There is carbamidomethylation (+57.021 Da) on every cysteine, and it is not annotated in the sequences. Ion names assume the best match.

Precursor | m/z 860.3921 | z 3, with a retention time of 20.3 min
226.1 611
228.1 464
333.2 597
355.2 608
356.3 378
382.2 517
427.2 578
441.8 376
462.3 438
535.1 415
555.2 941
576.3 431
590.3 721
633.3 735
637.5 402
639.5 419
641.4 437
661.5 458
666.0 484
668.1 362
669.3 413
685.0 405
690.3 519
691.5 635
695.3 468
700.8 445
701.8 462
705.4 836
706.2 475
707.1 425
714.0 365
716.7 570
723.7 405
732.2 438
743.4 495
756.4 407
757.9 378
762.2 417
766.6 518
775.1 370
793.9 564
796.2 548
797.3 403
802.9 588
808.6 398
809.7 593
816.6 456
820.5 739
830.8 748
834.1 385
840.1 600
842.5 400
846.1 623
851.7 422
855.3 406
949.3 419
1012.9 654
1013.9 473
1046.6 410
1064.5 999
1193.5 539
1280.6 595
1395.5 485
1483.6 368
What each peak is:
- 333.2: y3 +GEK
- 462.3: y4 +E
- 590.3: y5 +Q
- 705.4: y6 +D
- 820.5: y7 +D
- 949.3: y8 +E
- 1064.5: y9 +D
- 1193.5: y10 +E
- 1280.6: y11 +S
- 1395.5: y12 +D
- 1012.9: y19^2
- 427.2: b4
- 808.6: b8
- 691.5: b7-H2O
- 706.2: y6 M+1
Putative peptide: KNLAKPGVTSTSDSEDEDDQEGEK, 99%
Monoisotopic mass: 2578.1518 Da
Matched intensity: 28%
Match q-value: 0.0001
From protein: PC4 and SFRS1-interacting protein (Psip1, Q99JF8)
Location: 261-284
Protein's organism: Mus musculus

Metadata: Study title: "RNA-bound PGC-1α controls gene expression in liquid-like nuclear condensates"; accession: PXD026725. The analysed material came from Mus musculus. C2C12 myotube nuclear extracts incubated with His-tagged PGC-1α CTD (or no bait), RNase A or RNasin pretreatment; His pull-down, TCA precipitation, trypsin digest, C18 cleanup; nanoLC-MS/MS DDA on Orbitrap Fusion Lumos; Progenesis export. The enzyme used for digestion was trypsin. Low-resolution MS/MS; allow 0.5 m/z on fragment masses.